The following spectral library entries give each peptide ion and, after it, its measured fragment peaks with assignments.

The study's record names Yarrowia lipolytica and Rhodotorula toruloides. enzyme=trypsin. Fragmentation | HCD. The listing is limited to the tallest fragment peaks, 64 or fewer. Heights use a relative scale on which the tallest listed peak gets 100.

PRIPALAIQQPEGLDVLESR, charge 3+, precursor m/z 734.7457
123.837 / 3
146.092 / 1
185.128 / 1 [internal AL]
199.107 / 2 [internal PE-CO]
227.102 / 3 [internal PE]
239.113 / 3
240.097 / 3
242.149 / 5 [internal IQ]
254.161 / 1 [b2]
257.124 / 7 [internal QQ]
262.150 / 5 [y2]
284.123 / 2 [internal PEG]
324.712 / 1 [b6++]
346.233 / 2
360.231 / 15 [b7++]
367.246 / 2 [b3]
370.208 / 2 [internal IQQ]
391.193 / 3 [y3]
402.775 / 1
416.773 / 6 [b8++]
424.261 / 2
425.287 / 3
466.805 / 1
480.803 / 11 [b9++]
488.290 / 2
489.316 / 4
504.277 / 4 [y4]
512.237 / 2 [internal PEGLD]
530.836 / 1
535.335 / 3 [b5]
536.320 / 2 [b10-NH3++]
544.832 / 15 [b10++]
548.786 / 2 [y10-H2O++]
557.791 / 34 [y10++]
603.347 / 6 [y5]
612.815 / 8 [y11-H2O++]
648.419 / 11 [b6]
657.880 / 2 [b12++]
668.331 / 3
676.843 / 4 [y12-H2O++]
691.460 / 3 [a7]
718.373 / 9 [y6]
719.456 / 45 [b7]
800.446 / 2 [b15++]
804.546 / 7 [a8]
831.458 / 3 [y7]
832.539 / 33 [b8]
847.511 / 2
888.478 / 15 [y8]
932.604 / 2 [a9]
960.599 / 23 [b9]
999.511 / 1 [y9-H2O]
1017.521 / 8 [y9]
1060.661 / 5 [a10]
1088.657 / 24 [b10]
1096.564 / 1 [y10-H2O]
1114.572 / 100 [y10]
1224.616 / 2 [y11-H2O]
1225.606 / 7 [y11-NH3]
1242.632 / 11 [y11]
1335.656 / 1
1336.641 / 3
1353.664 / 4 [y12-NH3]
1370.690 / 5 [y12]
ID confidence: almost certain

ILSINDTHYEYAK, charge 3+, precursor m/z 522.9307
110.070 / 1 [H immonium]
129.101 / 4 [y1-H2O]
130.085 / 3 [y1-NH3]
136.075 / 2 [Y immonium]
147.112 / 7 [y1]
173.127 / 19
199.107 / 2
199.179 / 37 [a2]
201.122 / 7 [y2-NH3]
215.102 / 2
218.149 / 4 [y2]
227.102 / 2
227.174 / 13 [b2]
230.075 / 1 [internal ND]
286.139 / 3
288.202 / 3
296.196 / 2 [b3-H2O]
314.206 / 1 [b3]
315.165 / 2 [internal SIN]
357.176 / 2
381.212 / 5 [y3]
405.693 / 1 [y6++]
416.704 / 2
430.189 / 2 [internal SIND]
456.215 / 5 [y7++]
510.254 / 3 [y4]
513.736 / 2
516.927 / 3 [prec-H2O+++]
531.234 / 1
561.747 / 2 [y9-H2O++]
562.238 / 3 [y9-NH3++]
570.751 / 27 [y9++]
627.292 / 14 [y10++]
632.778 / 2
640.300 / 1
661.804 / 7 [y11-H2O++]
668.300 / 2
670.809 / 100 [y11++]
673.318 / 7 [y5]
675.802 / 4
718.345 / 7 [y12-H2O++]
727.350 / 32 [y12++]
757.297 / 2
760.290 / 2
810.376 / 9 [y6]
818.399 / 6
831.364 / 2
911.423 / 8 [y7]
923.352 / 1
947.442 / 3
960.404 / 4
994.385 / 2
1026.450 / 8 [y8]
1073.489 / 1
1122.484 / 2 [y9-H2O]
1123.466 / 5 [y9-NH3]
1140.492 / 26 [y9]
1194.503 / 5
1236.553 / 1 [y10-NH3]
1253.583 / 1 [y10]
1307.582 / 1
ID confidence: almost certain

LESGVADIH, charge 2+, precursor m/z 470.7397
110.070 / 18 [H immonium]
115.085 / 5
120.080 / 16
129.101 / 8
136.075 / 16
136.985 / 5
141.101 / 18
147.112 / 9
156.076 / 56 [y1]
169.096 / 12
175.118 / 23
178.312 / 18
178.331 / 10
181.887 / 7
187.003 / 6
197.127 / 7
204.134 / 7
215.138 / 100 [a2]
235.145 / 9
243.133 / 56 [b2]
244.165 / 9
257.159 / 7
269.160 / 37 [y2]
272.521 / 6
276.165 / 53
343.154 / 7
384.190 / 10 [y3]
403.196 / 16
411.516 / 7
412.183 / 12
430.192 / 21
435.194 / 49
438.721 / 9
440.241 / 14
455.223 / 28 [y4]
461.251 / 24
515.277 / 10
517.317 / 9
523.270 / 9
542.239 / 7
543.278 / 12
557.282 / 7 [b6]
594.221 / 9
665.258 / 7
698.345 / 88 [y7]
708.330 / 24
772.329 / 32
809.377 / 17 [y8-H2O]
827.387 / 19 [y8]
ID confidence: almost certain

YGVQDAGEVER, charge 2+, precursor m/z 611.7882
110.070 / 11
120.081 / 9
129.101 / 17
136.075 / 30 [Y immonium]
147.112 / 11
155.081 / 29
157.133 / 13
171.075 / 8
178.314 / 20
178.331 / 11
221.091 / 33 [b2]
233.133 / 10
235.118 / 32
272.170 / 13
294.180 / 27
299.135 / 12
300.136 / 14
414.183 / 14
443.206 / 19 [y8-H2O++]
486.259 / 13
501.279 / 100
526.234 / 13
562.564 / 36
562.813 / 37
569.291 / 52
577.293 / 20
578.297 / 64
584.287 / 13
589.295 / 43 [y5]
593.290 / 41
602.279 / 43
605.296 / 21
641.337 / 17
660.332 / 30 [y6]
716.402 / 18
717.396 / 17
720.282 / 22
721.288 / 26
749.753 / 28
775.357 / 63 [y7]
903.417 / 65 [y8]
969.558 / 15
987.555 / 32
1002.466 / 13
1059.507 / 23 [y10]
ID confidence: almost certain